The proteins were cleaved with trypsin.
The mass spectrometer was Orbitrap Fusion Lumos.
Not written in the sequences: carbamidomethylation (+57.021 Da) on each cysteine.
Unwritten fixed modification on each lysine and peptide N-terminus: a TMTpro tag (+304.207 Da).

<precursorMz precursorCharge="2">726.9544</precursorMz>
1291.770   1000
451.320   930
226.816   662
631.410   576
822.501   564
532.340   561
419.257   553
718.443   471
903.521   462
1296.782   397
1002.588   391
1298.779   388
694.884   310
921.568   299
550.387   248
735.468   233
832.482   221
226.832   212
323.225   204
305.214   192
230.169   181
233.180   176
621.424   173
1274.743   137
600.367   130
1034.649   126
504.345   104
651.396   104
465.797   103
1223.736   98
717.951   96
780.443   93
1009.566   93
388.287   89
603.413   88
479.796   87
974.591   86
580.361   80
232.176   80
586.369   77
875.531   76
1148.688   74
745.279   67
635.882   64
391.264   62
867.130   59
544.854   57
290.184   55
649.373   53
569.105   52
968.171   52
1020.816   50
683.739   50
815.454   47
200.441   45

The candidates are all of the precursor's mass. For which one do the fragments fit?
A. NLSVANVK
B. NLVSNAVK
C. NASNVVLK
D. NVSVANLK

Candidate B: NLVSNAVK. Matching the b and y ions to the spectrum gives 10 for A, 14 for B, 4 for C and 4 for D.

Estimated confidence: 0.99
Assigned peaks: whole tag at 305.214, a1 at 391.264, b1 at 419.257, y1 at 451.320, a2 at 504.345, b2 at 532.340, y2 at 550.387, a3 at 603.413, y3 at 621.424, b3 at 631.410, p-H2O 2+ at 717.951, b4 at 718.443, y4 at 735.468, b5-NH3 at 815.454, y5 at 822.501, b5 at 832.482, a6 at 875.531, b6 at 903.521, y6 at 921.568, a7 at 974.591, b7 at 1002.588, y7 at 1034.649